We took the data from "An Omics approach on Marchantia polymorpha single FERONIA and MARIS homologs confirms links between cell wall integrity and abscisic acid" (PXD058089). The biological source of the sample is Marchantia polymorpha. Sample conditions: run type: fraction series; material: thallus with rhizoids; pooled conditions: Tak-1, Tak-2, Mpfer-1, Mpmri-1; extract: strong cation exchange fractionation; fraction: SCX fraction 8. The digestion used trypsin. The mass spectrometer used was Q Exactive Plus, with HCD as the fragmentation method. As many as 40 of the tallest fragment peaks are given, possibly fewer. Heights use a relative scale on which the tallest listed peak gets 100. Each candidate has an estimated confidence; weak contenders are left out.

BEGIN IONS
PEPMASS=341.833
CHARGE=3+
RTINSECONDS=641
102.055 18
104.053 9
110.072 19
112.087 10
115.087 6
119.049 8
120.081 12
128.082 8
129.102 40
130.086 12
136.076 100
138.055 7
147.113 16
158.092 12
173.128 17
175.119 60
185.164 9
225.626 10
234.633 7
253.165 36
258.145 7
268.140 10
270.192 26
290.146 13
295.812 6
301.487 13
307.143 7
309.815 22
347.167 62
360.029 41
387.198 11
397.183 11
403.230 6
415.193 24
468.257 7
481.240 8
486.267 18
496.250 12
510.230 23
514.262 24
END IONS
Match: EREVYGDR (high)
Monoisotopic mass: 1022.4781 Da
Bonds covered: 5 of 7
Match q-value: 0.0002
Organism: Marchantia polymorpha
Residues the ladder does not order: E1-E3
Interpreted peaks: 175.12 [y1], 290.15 [y2], 347.17 [y3], 510.23 [y4], 415.19 [b3], 514.26 [b4], 158.09 [y1-NH3], 268.14 [b2-H2O], 397.18 [b3-H2O], 496.25 [b4-H2O], 102.06 [a1], 387.20 [a3], 486.27 [a4], 112.09 [immonium R-NH3], 136.08 [immonium Y]